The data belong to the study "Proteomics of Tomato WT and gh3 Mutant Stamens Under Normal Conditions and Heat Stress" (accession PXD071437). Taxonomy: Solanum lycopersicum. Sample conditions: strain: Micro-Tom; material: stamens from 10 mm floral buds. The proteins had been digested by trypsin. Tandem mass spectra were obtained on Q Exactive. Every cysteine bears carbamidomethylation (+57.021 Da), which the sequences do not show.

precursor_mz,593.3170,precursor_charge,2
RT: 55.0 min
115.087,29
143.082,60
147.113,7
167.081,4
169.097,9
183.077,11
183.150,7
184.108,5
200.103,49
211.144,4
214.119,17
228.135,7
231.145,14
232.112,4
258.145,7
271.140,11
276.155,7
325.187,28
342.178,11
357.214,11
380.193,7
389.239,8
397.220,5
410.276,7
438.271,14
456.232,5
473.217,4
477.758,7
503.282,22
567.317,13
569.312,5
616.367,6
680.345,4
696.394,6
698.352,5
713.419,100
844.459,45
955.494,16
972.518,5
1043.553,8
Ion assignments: 147.113 y1, 276.155 y2, 389.239 y3, 503.282 y4, 616.367 y5, 713.419 y6, 357.214 y6^2, 844.459 y7, 972.518 y8, 1043.553 y9, 143.082 b2, 214.119 b3, 342.178 b4, 473.217 b5, 258.145 y2-H2O, 696.394 y6-NH3, 955.494 y8-NH3, 477.758 y8-H2O^2, 115.087 a2, 183.150 int PI-CO, 200.103 int AQ, 211.144 int PI, 228.135 int IN, 271.140 int AAQ, 325.187 int PIN, 438.271 int PINL, 567.317 int PINLE
Top candidate: AAAQMPINLEK [very high, 99%]
PTMs: none | Elemental formula: C51H88N14O16S | Theoretical neutral mass: 1184.6223 Da | Mass error: -2.4 ppm | Share of listed intensity explained: 86% | Cleavages seen: 9 of 10 | Protein's organism: Solanum lycopersicum | Neutral mass: 1184.619 Da | Order not shown by the fragments: none